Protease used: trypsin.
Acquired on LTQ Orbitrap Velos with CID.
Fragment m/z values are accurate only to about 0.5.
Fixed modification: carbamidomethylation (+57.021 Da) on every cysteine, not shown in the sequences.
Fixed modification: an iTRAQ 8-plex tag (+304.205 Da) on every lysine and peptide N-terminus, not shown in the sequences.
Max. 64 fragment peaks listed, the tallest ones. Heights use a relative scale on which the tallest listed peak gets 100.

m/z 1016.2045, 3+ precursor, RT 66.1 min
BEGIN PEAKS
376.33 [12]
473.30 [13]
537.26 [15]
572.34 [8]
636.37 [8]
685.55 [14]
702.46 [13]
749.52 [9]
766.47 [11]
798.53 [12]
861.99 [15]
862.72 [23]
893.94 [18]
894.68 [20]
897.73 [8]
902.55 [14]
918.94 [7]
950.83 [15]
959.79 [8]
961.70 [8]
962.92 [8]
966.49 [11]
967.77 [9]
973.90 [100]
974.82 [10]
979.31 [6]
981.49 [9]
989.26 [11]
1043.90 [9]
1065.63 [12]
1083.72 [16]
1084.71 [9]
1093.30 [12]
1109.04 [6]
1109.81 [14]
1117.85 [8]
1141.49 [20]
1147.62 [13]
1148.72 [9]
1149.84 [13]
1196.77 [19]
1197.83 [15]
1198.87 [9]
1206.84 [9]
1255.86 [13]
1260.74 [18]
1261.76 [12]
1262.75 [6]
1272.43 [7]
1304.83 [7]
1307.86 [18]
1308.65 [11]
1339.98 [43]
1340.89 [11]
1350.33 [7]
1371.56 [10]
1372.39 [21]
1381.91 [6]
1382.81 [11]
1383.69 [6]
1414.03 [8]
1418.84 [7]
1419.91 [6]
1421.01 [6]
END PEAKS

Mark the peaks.
* 537.26 = y5
* 636.37 = y6
* 749.52 = y7
* 961.70 = y9
* 1147.62 = y11
* 1260.74 = y12
* 376.33 = b1
* 766.47 = b4
* 966.49 = b6
* 1065.63 = b7
* 893.94 = b11++
* 950.83 = b12++
* 979.31 = b13++
* 1093.30 = b15++
* 1149.84 = b16++
* 1255.86 = b18++
* 1148.72 = y11 13C
* 1261.76 = y12 13C

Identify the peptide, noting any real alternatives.
AM(+15.99)QDAEVSKSDIGEVILVGGM(+15.99)TR, 99%